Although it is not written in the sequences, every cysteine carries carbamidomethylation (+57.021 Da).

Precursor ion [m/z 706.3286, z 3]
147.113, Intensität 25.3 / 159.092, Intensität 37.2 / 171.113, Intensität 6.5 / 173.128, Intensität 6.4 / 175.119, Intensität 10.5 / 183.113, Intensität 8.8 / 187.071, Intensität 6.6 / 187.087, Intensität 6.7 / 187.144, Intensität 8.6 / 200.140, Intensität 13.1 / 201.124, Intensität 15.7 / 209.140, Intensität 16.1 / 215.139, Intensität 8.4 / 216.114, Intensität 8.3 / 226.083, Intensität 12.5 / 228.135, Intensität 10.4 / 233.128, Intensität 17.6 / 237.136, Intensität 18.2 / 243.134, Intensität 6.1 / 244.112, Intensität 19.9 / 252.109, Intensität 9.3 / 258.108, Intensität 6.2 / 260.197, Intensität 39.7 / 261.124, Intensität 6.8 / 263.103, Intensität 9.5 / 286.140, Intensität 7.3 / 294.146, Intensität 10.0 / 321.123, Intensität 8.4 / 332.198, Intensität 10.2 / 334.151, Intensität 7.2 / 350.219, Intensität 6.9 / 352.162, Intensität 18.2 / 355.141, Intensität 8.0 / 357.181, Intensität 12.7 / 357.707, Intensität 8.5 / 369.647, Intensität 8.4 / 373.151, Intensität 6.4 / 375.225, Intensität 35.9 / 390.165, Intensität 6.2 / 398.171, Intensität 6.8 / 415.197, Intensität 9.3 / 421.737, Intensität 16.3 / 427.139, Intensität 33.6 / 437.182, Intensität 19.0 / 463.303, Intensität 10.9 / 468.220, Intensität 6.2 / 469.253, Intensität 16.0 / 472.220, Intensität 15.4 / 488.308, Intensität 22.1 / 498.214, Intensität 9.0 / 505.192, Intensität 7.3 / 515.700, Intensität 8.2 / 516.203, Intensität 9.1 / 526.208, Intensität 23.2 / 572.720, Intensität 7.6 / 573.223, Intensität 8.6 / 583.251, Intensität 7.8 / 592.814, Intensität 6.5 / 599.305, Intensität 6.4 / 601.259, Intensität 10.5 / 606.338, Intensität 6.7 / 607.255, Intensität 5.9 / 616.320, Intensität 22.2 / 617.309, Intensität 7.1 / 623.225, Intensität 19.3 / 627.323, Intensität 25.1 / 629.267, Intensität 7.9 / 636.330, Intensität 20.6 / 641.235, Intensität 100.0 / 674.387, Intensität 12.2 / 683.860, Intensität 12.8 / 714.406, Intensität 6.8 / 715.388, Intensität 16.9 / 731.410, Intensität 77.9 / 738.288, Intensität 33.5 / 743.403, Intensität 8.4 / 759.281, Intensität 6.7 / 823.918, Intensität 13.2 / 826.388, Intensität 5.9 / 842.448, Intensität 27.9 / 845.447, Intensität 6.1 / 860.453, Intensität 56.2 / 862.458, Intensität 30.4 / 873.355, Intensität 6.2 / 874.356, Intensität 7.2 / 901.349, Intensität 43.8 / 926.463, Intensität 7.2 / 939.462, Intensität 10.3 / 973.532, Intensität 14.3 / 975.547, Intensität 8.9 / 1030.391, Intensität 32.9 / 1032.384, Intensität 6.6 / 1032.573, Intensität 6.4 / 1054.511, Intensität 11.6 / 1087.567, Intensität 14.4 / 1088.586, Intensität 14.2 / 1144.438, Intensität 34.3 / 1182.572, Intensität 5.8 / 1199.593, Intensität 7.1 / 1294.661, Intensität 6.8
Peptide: CEHVDPYENLEGWLDLK
Reliability: firm
Mass error: +3.2 ppm
Share of listed intensity explained: 62%
Bonds covered: 14 of 16
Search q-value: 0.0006
Observed mass: 2115.964 Da
Order taken from the database: C1-H3
Explained peaks:
- y1, 147.113
- immonium W, 159.092
- int EG, 187.071
- int NL-CO, 200.140
- int HV-CO, 209.140
- int LE-CO, 215.139
- int NL, 228.135
- int PY-CO, 233.128
- int HV, 237.136
- int LE, 243.134
- y2, 260.197
- int PY, 261.124
- b5(2+), 321.123
- int HVD, 352.162
- int EGW-H2O, 355.141
- b6(2+), 369.647
- int EGW, 373.151
- y3, 375.225
- int PYE, 390.165
- int WLD, 415.197
- b3, 427.139
- int GWLD, 472.220
- y4, 488.308
- a4, 498.214
- int DPYE, 505.192
- b8(2+), 515.700
- b8(2+) isotope, 516.203
- b4, 526.208
- b9(2+), 572.720
- b9(2+) isotope, 573.223
- b5-H2O, 623.225
- b10(2+), 629.267
- b5, 641.235
- y5, 674.387
- y6, 731.410
- b6, 738.288
- y7-H2O, 842.448
- y7, 860.453
- a7, 873.355
- b7, 901.349
- y8, 973.532
- b8, 1030.391
- y9, 1087.567
- b9, 1144.438
- y10-NH3, 1199.593

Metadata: For digestion, trypsin was used. The fragmentation method was HCD.